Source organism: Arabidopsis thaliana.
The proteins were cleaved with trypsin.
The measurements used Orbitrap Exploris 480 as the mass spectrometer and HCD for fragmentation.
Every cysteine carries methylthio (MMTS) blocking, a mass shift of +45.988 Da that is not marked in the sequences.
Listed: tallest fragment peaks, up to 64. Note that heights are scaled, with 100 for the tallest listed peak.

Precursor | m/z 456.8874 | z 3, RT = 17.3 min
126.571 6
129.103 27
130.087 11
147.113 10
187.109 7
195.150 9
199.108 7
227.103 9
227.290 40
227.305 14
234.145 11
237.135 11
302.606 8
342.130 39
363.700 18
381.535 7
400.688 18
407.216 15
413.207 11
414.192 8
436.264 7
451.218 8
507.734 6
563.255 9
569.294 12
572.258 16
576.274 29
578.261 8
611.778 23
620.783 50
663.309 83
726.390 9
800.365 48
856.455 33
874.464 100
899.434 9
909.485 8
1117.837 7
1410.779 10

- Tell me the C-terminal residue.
  Arginine, i.e. R.

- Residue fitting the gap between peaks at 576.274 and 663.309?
  Observed difference: 87.035. Matching residue: serine (S). Residue mass: 87.032.

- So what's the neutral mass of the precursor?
  From (m/z − 1.00728) × 3 we get 1367.640 Da.

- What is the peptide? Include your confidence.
  KPEDVHSSENAR 0.99

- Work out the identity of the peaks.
  m/z 576.274: y5
m/z 663.309: y6
m/z 800.365: y7
m/z 400.688: y7(2+)
m/z 899.434: y8
m/z 507.734: y9(2+)
m/z 572.258: y10(2+)
m/z 620.783: y11(2+)
m/z 414.192: y11(3+)
m/z 569.294: b5
m/z 563.255: y10-H2O(2+)
m/z 611.778: y11-H2O(2+)
m/z 227.103: b4-NH3(2+)
m/z 451.218: parent-NH3(3+)
m/z 237.135: int VH
m/z 342.130: int PED
m/z 578.261: int PEDVH